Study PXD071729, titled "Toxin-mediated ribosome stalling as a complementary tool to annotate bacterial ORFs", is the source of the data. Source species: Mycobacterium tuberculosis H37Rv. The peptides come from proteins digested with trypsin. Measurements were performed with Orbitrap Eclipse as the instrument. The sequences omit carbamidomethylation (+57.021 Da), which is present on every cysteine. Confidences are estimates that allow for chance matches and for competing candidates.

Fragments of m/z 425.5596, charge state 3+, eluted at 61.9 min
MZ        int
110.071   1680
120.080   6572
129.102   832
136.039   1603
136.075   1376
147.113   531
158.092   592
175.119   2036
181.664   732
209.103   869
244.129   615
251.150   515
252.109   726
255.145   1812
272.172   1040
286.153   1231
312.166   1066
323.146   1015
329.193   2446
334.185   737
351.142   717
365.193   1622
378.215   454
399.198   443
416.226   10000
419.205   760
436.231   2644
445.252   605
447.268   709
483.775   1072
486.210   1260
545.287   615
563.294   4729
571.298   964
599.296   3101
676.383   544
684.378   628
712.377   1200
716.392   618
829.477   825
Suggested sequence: INHAYLFSGPR
Confidence: 99%
Molecular formula: C59H87N17O15
Intensity explained: 80%
Bonds covered: 8 of 10
Protein: DNA polymerase III subunit gamma/tau (dnaX, P9WNT9)
Order not fixed by the main ion series: I1-H3
Annotation: 110.071 immonium H, 120.080 immonium F, 136.075 immonium Y, 158.092 y1-NH3, 175.119 y1, 209.103 internal HA, 252.109 internal NH, 255.145 y2-NH3, 272.172 y2, 312.166 y3-NH3, 323.146 internal NHA, 329.193 y3, 365.193 b3, 399.198 y4-NH3, 416.226 y4, 419.205 b4-NH3, 436.231 b4, 486.210 internal NHAY, 545.287 y5-H2O, 563.294 y5, 571.298 a5, 599.296 b5, 676.383 y6, 712.377 b6